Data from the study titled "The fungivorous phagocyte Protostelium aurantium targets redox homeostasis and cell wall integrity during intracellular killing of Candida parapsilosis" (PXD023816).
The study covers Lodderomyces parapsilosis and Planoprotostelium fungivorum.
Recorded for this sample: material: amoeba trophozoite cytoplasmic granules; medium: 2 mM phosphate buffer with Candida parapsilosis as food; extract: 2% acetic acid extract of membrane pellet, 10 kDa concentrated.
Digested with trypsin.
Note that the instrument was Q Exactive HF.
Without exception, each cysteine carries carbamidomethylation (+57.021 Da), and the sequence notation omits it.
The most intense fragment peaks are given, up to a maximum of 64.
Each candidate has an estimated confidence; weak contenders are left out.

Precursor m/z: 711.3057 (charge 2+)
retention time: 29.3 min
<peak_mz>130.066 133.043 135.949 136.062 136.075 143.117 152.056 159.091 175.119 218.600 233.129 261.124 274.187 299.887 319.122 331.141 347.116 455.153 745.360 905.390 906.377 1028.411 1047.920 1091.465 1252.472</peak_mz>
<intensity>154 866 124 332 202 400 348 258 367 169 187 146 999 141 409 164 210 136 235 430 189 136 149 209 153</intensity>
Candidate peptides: {"AVCWCNQNDVR": 0.99}
PTMs: only the fixed ones | Precursor error: -0.5 ppm | Explained intensity: 64% | Protein match: glucan endo-1,3-beta-D-glucosidase (PROFUN_02186, A0A2P6NZE0) | Residues: 249-259 | Protein's organism: Planoprotostelium fungivorum | Neutral mass: 1420.597 Da | Stretches of unproven order: A1-C3, N6-D9
Interpreted peaks: 274.187 is y2, 133.043 is C(cam) immonium, 905.390 is y7, 319.122 is internal CW-CO, 143.117 is a2, 175.119 is y1, 159.091 is W immonium, 745.360 is y6, 347.116 is internal CW, 1091.465 is y8, 331.141 is b3